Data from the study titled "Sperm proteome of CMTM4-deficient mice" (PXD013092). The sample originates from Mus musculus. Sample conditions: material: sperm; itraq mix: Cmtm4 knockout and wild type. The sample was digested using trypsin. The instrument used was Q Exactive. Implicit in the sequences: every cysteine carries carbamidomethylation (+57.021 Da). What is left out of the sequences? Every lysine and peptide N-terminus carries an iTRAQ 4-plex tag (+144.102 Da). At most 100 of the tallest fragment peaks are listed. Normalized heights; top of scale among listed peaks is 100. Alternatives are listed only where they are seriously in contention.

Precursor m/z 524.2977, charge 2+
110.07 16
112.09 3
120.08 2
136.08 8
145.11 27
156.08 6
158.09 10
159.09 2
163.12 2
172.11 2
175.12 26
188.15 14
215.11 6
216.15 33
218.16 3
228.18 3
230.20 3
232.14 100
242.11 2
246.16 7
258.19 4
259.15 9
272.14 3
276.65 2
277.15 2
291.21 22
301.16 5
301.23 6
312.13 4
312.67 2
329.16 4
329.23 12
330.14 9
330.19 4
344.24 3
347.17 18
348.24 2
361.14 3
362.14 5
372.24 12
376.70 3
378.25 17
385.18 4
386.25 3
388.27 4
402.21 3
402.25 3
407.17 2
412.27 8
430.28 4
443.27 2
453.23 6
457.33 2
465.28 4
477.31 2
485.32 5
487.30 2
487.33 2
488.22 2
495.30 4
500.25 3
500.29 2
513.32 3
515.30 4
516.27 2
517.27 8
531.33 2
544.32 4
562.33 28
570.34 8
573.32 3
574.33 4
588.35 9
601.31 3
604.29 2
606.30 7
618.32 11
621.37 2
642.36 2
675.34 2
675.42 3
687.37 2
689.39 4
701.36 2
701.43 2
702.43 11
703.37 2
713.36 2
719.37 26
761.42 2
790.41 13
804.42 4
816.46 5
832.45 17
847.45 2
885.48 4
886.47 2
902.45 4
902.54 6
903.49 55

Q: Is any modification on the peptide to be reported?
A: Yes. On the peptide: deamidation on N7.

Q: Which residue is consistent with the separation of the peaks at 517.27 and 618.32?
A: Difference 101.05, in line with threonine (T) (residue mass 101.05).

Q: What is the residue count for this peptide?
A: It has 9 residues.

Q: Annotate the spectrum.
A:
- imm(R-17), 112.09
- intact tag, 145.11
- y1-17, 158.09
- y1, 175.12
- a1, 188.15
- y2-17, 215.11
- b1, 216.15
- y2, 232.14
- a2, 301.23
- y3-18, 329.16
- b2, 329.23
- y3-17, 330.14
- y3, 347.17
- b3-18, 412.27
- b3, 430.28
- y5-17, 500.25
- b4-18, 513.32
- prec-18^2, 515.30
- y5, 517.27
- b4, 531.33
- b5-18, 570.34
- b5, 588.35
- y6, 618.32
- y7-18, 701.36
- b6, 701.43
- y7, 719.37
- b7, 816.46
- y8, 832.45

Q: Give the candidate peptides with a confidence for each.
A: AITTGLN[+0.9840]GR 99%

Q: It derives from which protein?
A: Sperm microtubule associated protein 1 (Spmap1, Q9DAQ5), residues 121 to 129.

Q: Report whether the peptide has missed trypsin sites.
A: No, none.

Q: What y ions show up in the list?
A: y1, y2, y3, y5, y6, y7 and y8.

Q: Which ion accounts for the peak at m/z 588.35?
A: m/z 588.35 = b5; the first 5 residues (AITTG), charge 1+.